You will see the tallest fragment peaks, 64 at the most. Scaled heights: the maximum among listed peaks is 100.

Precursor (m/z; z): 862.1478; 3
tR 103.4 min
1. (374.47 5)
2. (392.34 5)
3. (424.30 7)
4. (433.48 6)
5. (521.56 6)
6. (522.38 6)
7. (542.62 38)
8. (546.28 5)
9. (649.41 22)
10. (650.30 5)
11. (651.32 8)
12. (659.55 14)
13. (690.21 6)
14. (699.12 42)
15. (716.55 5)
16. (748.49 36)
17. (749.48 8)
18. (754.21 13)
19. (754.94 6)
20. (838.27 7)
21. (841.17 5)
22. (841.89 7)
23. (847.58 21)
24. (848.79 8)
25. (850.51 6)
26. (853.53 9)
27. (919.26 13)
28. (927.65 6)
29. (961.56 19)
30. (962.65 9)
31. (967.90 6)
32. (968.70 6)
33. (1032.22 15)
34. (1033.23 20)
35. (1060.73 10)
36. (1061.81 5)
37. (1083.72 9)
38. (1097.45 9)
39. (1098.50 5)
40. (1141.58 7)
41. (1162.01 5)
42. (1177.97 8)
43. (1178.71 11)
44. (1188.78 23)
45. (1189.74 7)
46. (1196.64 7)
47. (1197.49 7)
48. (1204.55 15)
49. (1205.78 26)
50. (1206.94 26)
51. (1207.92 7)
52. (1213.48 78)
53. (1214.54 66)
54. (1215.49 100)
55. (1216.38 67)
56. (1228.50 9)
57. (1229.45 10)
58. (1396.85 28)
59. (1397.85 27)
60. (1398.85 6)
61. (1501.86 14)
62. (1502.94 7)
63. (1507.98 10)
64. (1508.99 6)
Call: [TMTpro]-SEGAVVNVQPTDK[TMTpro]EFTVR (99%)
Mods: a TMTpro tag on the N-terminus and a TMTpro tag on K13
Elemental formula: C101[13C]14H188N26[15N]4O36
Calculated mass: 2583.4154 Da
Precursor mass error: +2.4 ppm
Matched intensity: 43%
Cleavages seen: 11 of 17
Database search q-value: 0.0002
From protein: Immunoglobulin superfamily member 3 (IGSF3, O75054)
Species: Homo sapiens
Peak labels:
522.38  y4
651.32  y5
1083.72  y6
542.62  y6^2+
1396.85  y9
699.12  y9^2+
919.26  y13^2+
1097.45  y17^2+
392.34  b1
649.41  b4
748.49  b5
847.58  b6
961.56  b7
1060.73  b8
1188.78  b9
1501.86  b12
967.90  b13^2+
1032.22  b14^2+
1205.78  b17^2+
754.21  y10-18^2+
650.30  b4 isotope
749.48  b5 isotope
962.65  b7 isotope
1061.81  b8 isotope
1189.74  b9 isotope
1397.85  y9 isotope
1502.94  b12 isotope

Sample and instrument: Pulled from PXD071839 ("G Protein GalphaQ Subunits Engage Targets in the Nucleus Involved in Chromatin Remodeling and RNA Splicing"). The sample was sourced from Homo sapiens. Biotin labeling (500 µM, 1 h), streptavidin pulldown, on-bead trypsin digestion, TMT10plex labeling, high-pH reversed-phase fractionation into 8 fractions; nano-LC C18 on Orbitrap Fusion with multinotch SPS-MS3; Proteome Discoverer 2.4. Conditions of this sample: strain: HEK293A; material: cells; extract: streptavidin pulldown of biotinylated proteins; multiplexed conditions: Galphaq(Q209L)-TurboID, Galphaq(wild type)-TurboID, TurboID-CaaX control. Proteins were proteolysed with trypsin. Instrument = Orbitrap Fusion; fragmentation = CID. The fragment scans are low resolution (about ±0.5 m/z).